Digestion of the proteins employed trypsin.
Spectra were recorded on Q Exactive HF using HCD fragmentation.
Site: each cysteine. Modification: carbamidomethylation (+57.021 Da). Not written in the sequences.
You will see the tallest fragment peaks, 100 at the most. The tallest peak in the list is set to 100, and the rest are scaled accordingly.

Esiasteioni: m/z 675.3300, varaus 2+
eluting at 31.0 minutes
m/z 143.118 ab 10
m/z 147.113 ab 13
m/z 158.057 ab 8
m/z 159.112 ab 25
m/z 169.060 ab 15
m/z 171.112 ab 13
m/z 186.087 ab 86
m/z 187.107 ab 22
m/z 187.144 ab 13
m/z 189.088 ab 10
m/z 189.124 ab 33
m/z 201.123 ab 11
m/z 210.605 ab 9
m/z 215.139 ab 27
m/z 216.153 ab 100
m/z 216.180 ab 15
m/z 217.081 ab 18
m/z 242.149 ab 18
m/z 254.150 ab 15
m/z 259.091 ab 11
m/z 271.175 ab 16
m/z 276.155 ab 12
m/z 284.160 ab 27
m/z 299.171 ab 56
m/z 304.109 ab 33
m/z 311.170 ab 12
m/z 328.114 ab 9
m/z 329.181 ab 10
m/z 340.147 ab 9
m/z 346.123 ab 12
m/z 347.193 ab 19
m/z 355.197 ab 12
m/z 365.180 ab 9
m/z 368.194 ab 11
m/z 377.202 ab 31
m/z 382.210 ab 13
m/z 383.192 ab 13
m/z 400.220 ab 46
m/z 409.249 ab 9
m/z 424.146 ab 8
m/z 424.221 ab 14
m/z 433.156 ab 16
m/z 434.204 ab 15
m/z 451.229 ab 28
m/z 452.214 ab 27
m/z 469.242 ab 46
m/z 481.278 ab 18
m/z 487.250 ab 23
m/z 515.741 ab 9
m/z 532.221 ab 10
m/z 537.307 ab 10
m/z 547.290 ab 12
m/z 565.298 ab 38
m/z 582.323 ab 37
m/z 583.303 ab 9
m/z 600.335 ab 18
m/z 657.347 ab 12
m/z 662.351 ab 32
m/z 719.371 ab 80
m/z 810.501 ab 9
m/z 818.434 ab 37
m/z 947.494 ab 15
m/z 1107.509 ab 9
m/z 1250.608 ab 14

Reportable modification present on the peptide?
No, nothing to report.

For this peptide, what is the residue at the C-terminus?
It is lysine (K).

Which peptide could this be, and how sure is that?
VSSEEVGPAFAEK (confidence 99%)

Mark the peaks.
{"y1 +K": 147.113, "y2 +E": 276.155, "y3 +A": 347.193, "y5 +AF": 565.298, "y6 +P": 662.351, "y7 +G": 719.371, "y8 +V": 818.434, "y9 +E": 947.494, "y12 +SSE": 1250.608, "b2 +VS": 187.107, "b5 +SEE": 532.221, "y3-H2O": 329.181, "y5-H2O": 547.290, "a2": 159.112, "int. VGP": 254.150, "int. SEE-H2O": 328.114, "int. SEE": 346.123, "int. EVGP": 383.192, "int. SSEE": 433.156}

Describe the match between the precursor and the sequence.
Using the theoretical m/z of 675.3328, one obtains an error of -4.2 ppm.

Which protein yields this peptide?
G protein regulated inducer of neurite outgrowth 1 (GPRIN1, F1N748), residues 260 to 272.